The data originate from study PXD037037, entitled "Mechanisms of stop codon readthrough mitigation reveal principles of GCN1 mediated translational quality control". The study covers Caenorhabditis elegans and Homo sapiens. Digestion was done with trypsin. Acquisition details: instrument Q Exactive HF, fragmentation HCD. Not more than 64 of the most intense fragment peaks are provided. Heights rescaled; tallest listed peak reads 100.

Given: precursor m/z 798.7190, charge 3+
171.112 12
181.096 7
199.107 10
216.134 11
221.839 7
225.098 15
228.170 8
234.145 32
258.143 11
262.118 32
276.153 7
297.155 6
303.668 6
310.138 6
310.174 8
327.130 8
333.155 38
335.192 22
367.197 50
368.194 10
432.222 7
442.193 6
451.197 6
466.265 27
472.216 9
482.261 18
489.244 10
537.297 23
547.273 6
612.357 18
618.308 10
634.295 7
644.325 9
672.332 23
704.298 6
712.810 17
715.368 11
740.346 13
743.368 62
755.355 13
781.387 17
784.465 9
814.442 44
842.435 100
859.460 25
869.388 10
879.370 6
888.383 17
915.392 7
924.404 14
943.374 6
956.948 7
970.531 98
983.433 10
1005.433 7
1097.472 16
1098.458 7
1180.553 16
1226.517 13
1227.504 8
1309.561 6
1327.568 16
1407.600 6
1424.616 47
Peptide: ADRETVAVKPTENNEEEFTSK, probability 0.99
Calculated mass: 2393.1347 Da
Precursor error: +0.2 ppm
Intensity explained: 57%
Bond coverage: 14 of 20
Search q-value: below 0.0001
From protein: Eukaryotic translation initiation factor 5B (EIF5B, O60841)
Organism: Homo sapiens
Measured neutral mass: 2393.135 Da
Assignments: {"171.112": "internal VA", "181.096": "internal PT-H2O", "199.107": "internal PT", "216.134": "y2-H2O", "228.170": "internal VK", "234.145": "y2", "335.192": "y3", "442.193": "internal PTEN", "472.216": "b4", "482.261": "y4", "672.332": "b6", "704.298": "y12-NH3²⁺", "712.810": "y12²⁺", "715.368": "a7", "740.346": "y6", "743.368": "b7", "814.442": "a8", "842.435": "b8", "869.388": "y7", "956.948": "b17²⁺", "970.531": "b9", "983.433": "y8", "1097.472": "y9", "1226.517": "y10", "1309.561": "y11-H2O", "1327.568": "y11", "1407.600": "y12-NH3", "1424.616": "y12"}